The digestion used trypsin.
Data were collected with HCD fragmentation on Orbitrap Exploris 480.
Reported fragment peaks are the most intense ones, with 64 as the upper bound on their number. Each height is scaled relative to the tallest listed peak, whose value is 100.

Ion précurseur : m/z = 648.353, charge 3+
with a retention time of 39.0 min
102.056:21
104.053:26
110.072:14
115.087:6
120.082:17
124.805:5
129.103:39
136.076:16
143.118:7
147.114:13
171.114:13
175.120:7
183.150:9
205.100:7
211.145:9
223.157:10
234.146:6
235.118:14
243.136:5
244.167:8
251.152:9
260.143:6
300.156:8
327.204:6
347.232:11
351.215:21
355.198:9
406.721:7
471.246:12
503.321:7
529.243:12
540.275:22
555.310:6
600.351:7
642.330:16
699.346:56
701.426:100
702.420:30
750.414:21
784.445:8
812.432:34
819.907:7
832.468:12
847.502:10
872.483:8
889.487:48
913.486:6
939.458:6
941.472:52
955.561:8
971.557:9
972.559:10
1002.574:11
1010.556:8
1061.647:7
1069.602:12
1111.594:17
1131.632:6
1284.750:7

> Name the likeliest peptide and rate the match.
{"HIYN[Deamidated]IGLELGMPTGVLSK": "98%"}

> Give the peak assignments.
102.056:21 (immonium E)
104.053:26 (immonium M)
110.072:14 (immonium H)
115.087:6 (?)
120.082:17 (?)
124.805:5 (?)
129.103:39 (y1-H2O)
136.076:16 (immonium Y)
143.118:7 (int IG-CO)
147.114:13 (y1)
171.114:13 (int IG)
175.120:7 (?)
183.150:9 (?)
205.100:7 (?)
211.145:9 (?)
223.157:10 (a2)
234.146:6 (y2)
235.118:14 (?)
243.136:5 (int LE)
244.167:8 (?)
251.152:9 (b2)
260.143:6 (?)
300.156:8 (int GLE)
327.204:6 (?)
347.232:11 (y3)
351.215:21 (y7++)
355.198:9 (int PTGV)
406.721:7 (b7++)
471.246:12 (b8++)
503.321:7 (y5)
529.243:12 (b4)
540.275:22 (?)
555.310:6 (?)
600.351:7 (?)
642.330:16 (b5)
699.346:56 (b6)
701.426:100 (y7)
702.420:30 (?)
750.414:21 (?)
784.445:8 (a7)
812.432:34 (b7)
819.907:7 (?)
832.468:12 (y8)
847.502:10 (?)
872.483:8 (?)
889.487:48 (y9)
913.486:6 (a8)
939.458:6 (?)
941.472:52 (b8)
955.561:8 (?)
971.557:9 (?)
972.559:10 (?)
1002.574:11 (y10)
1010.556:8 (?)
1061.647:7 (?)
1069.602:12 (?)
1111.594:17 (b10)
1131.632:6 (y11)
1284.750:7 (?)

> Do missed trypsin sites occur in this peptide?
None.

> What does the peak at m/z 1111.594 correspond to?
You are looking at b10 at m/z 1111.594, which corresponds to the first 10 residues (HIYNIGLELG), charge 1+.

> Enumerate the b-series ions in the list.
b2, b4, b5, b6, b7, b8 and b10.

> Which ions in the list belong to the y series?
y1, y2, y3, y5, y7, y8, y9, y10 and y11.